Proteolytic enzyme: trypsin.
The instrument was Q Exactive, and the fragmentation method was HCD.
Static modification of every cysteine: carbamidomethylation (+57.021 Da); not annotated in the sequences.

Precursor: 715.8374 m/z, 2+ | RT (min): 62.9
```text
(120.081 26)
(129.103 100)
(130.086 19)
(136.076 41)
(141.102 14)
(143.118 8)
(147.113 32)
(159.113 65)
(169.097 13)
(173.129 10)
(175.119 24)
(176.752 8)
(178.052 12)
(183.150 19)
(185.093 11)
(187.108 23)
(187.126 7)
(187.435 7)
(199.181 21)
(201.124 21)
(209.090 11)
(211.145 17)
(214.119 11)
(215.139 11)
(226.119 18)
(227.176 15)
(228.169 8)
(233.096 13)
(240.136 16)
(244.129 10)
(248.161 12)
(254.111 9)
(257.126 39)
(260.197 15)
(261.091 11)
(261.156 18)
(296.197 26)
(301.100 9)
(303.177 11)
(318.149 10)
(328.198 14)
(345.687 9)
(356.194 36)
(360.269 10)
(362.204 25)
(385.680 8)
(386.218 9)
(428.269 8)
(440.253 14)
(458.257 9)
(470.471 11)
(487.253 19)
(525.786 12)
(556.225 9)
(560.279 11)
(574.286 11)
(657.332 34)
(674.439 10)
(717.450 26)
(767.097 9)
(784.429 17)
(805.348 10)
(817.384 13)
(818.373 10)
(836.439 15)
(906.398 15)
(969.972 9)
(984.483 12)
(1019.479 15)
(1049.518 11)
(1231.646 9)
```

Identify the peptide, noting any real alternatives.
- SVMEAM(+15.99)GSFLTNK - near certain

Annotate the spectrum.
147.113 y1 | 261.156 y2 | 362.204 y3 | 984.483 y9 | 187.108 b2 | 318.149 b3 | 129.103 y1-H2O | 130.086 y1-NH3 | 244.129 y2-NH3 | 458.257 y4-NH3 | 169.097 b2-H2O | 159.113 a2 | 120.081 Imm-F

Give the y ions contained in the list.
y1, y2, y3 and y9.